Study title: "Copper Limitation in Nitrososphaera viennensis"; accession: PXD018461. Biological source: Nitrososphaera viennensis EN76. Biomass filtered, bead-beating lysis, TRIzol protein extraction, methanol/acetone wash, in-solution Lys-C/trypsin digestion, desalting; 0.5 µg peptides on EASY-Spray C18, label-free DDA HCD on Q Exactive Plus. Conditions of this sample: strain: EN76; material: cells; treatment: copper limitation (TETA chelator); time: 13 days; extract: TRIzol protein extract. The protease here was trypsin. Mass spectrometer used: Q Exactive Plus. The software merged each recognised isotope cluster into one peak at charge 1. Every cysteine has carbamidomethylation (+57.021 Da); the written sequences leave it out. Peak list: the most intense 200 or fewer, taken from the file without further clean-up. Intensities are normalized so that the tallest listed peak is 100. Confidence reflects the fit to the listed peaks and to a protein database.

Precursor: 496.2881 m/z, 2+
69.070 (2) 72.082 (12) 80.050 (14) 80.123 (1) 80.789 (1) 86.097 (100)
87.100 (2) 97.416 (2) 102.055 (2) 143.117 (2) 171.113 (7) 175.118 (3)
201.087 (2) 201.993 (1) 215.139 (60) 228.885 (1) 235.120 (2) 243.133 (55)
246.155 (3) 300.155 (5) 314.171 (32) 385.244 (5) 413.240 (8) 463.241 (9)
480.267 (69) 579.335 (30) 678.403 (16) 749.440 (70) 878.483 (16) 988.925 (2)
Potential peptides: {"IEAVVPHAR": "very high, 99%"}
Mods: none
Elemental formula: C44H74N14O12
Precursor mass error: +0.6 ppm
Bond coverage: 7 of 8
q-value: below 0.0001
Species: Nitrososphaera viennensis
Precursor neutral mass: 990.562 Da
Residues the ladder does not order: P6-H7
Interpreted peaks:
ion	m/z
imm L/I	86.097
y7	749.440
y4	480.267
a2	215.139
b2	243.133
b3	314.171
y5	579.335
y6	678.403
y8	878.483
imm V	72.082
y4-NH3	463.241
b4	413.240
internal AV	171.113
a4	385.244
internal EAV	300.155
y1	175.118
y2	246.155
imm L/I isotope	87.100
imm E	102.055
internal EA	201.087
internal AV-CO	143.117
internal PH	235.120